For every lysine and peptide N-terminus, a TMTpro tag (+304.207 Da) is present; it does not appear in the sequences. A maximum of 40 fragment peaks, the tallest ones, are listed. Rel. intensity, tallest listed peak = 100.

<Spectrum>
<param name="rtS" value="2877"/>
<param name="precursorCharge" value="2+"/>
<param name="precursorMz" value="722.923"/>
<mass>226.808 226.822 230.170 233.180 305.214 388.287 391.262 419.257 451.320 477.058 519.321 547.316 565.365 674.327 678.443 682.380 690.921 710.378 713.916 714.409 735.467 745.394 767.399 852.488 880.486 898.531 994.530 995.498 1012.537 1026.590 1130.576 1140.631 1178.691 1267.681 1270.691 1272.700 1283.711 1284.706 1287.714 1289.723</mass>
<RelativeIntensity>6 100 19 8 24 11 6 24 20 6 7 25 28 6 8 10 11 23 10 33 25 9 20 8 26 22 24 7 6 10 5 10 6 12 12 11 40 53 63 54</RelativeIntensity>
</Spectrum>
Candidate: NQYGLNK [99%]
PTMs: only the fixed ones
Elemental formula: C52[13C]14H107N13[15N]4O18
Calculated monoisotopic mass: 1443.8331 Da
Explained intensity: 44%
Cleavages seen: 6 of 6
Protein match: ATP-dependent RNA helicase (dbpA, Q6MN67)
Protein's organism: Bdellovibrio bacteriovorus
Peak identities:
| m/z | ion |
|---|---|
| 305.214 | cleaved tag |
| 391.262 | a1 |
| 419.257 | b1 |
| 451.320 | y1 |
| 519.321 | a2 |
| 547.316 | b2 |
| 565.365 | y2 |
| 678.443 | y3 |
| 682.380 | a3 |
| 710.378 | b3 |
| 713.916 | prec-H2O++ |
| 714.409 | prec-NH3++ |
| 735.467 | y4 |
| 767.399 | b4 |
| 852.488 | a5 |
| 880.486 | b5 |
| 898.531 | y5 |
| 994.530 | b6 |
| 1026.590 | y6 |

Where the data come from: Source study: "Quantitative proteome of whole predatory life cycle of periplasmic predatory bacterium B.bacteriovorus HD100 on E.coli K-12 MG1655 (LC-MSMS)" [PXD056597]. Species sampled: Bdellovibrio bacteriovorus HD100. Experimental condition: strain: HD100 and K-12 MG1655; material: cell pellet; genotype: wild type; medium: Ca/HEPES buffer. enzyme=trypsin. Measured on Orbitrap Fusion Lumos.